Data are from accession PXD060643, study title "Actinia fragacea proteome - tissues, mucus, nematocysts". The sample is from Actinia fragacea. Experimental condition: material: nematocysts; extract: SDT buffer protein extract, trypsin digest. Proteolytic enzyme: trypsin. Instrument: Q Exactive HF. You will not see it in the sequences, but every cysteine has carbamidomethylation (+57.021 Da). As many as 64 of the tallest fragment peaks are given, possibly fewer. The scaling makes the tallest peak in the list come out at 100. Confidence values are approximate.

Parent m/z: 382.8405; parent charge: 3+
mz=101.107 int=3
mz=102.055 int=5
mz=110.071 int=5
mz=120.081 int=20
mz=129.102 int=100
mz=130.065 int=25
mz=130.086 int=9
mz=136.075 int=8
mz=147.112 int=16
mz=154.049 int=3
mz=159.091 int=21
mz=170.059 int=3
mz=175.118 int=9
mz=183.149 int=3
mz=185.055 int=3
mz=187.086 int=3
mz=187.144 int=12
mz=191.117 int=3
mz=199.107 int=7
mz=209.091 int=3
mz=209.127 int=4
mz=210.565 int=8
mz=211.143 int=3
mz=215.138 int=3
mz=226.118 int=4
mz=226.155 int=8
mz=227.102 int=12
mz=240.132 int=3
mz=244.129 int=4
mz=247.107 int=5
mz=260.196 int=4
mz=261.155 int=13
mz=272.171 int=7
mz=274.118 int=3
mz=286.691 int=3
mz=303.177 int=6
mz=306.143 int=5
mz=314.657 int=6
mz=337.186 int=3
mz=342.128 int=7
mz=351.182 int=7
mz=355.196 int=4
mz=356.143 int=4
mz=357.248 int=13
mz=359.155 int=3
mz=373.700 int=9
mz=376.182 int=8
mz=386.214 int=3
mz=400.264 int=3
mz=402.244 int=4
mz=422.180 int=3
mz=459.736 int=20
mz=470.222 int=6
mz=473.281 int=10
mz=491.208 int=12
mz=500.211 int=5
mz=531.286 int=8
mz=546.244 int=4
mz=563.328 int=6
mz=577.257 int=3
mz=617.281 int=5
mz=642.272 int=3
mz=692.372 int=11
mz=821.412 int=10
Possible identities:
* KPEDWDDNK [secure]
Mods: none | Elemental formula: C49H71N13O19 | Calculated mass: 1145.4989 Da | Precursor mass error: +0.7 ppm | Matched intensity: 45% | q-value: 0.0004 | Neutral mass: 1145.500 Da
Annotation: a1 101.11, immonium E 102.06, y1-H2O 129.10, y1-NH3 130.09, y1 147.11, immonium W 159.09, b2-NH3 209.13, b2 226.16, b4-NH3²⁺ 227.10, y2-NH3 244.13, y2 261.16, b3-H2O 337.19, internal PED 342.13, b3 355.20, y3-NH3 359.16, y3 376.18, b4 470.22, y4 491.21